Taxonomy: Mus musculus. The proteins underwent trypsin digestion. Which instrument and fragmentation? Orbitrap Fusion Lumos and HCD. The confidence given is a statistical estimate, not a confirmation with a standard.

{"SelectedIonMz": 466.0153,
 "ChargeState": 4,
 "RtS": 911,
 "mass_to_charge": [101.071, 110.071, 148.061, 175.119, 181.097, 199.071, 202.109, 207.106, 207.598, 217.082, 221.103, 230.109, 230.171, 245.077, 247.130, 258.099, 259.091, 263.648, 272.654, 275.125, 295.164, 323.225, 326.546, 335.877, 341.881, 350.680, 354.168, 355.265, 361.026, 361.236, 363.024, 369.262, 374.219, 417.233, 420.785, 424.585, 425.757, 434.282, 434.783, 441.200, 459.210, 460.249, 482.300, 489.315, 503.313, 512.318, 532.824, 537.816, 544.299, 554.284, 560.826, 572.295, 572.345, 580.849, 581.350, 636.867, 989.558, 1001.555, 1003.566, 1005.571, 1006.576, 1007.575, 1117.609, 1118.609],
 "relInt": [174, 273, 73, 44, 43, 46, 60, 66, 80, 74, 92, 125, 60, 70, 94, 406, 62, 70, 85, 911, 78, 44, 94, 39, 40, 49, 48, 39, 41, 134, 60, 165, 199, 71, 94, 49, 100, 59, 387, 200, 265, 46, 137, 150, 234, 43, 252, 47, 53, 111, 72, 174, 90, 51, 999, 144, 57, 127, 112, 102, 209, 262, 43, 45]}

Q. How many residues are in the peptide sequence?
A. 14 residues long.

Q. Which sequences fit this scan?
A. HHPSIQPTLEGGK(tmtpro)R
Confidence in the match: 99%

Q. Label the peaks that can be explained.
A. 101.07 = imm. Q; 110.07 = imm. H; 175.12 = y1; 221.10 = b4-18^2; 230.11 = b4^2; 247.13 = a2; 275.13 = b2; 350.68 = b6^2; 354.17 = b3-18; 361.24 = y4^2; 425.76 = y5^2; 441.20 = b4-18; 459.21 = b4; 482.30 = y6^2; 532.82 = y7^2; 544.30 = a5; 554.28 = b5-18; 572.30 = b5; 572.35 = y8-18^2; 581.35 = y8^2; 636.87 = y9-17^2

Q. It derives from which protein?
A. Electron transfer flavoprotein-ubiquinone oxidoreductase, mitochondrial (Etfdh, Q921G7), residues 344 to 357.